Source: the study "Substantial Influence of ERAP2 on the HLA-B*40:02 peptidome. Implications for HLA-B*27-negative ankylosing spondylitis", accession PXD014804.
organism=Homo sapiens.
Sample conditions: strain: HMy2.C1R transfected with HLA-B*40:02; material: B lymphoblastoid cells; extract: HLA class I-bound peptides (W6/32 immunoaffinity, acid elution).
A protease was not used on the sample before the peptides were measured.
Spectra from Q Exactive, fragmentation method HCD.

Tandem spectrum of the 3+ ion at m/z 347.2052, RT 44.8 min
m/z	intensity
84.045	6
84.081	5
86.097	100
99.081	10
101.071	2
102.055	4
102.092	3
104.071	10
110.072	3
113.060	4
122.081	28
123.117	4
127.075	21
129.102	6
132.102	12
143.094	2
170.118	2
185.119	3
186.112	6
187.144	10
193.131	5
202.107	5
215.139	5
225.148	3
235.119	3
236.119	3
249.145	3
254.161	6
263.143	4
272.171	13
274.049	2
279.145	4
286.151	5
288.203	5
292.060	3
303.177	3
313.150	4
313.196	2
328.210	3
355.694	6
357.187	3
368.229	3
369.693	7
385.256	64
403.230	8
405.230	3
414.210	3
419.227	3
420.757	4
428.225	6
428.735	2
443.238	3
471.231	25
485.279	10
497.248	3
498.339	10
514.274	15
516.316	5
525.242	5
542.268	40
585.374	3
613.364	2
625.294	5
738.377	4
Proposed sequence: REQGAIPRL, 0.99
Molecular formula: C44H78N16O13; Calculated monoisotopic mass: 1038.5934 Da; Error: +0.3 ppm; Matched intensity: 56%; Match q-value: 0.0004; From protein: Catenin beta-1 (CTNNB1, P35222); Residues: 528-536
Peak annotations: 84.045 -> Imm-E-H2O, 86.097 -> Imm-L/I, 101.071 -> Imm-Q, 102.055 -> Imm-E, 132.102 -> y1, 193.131 -> y3 2+, 236.119 -> b4 2+, 254.161 -> internal PR, 286.151 -> b2, 288.203 -> y2, 368.229 -> y3-NH3, 385.256 -> y3, 414.210 -> b3, 443.238 -> a4, 471.231 -> b4, 498.339 -> y4, 514.274 -> a5, 525.242 -> b5-NH3, 542.268 -> b5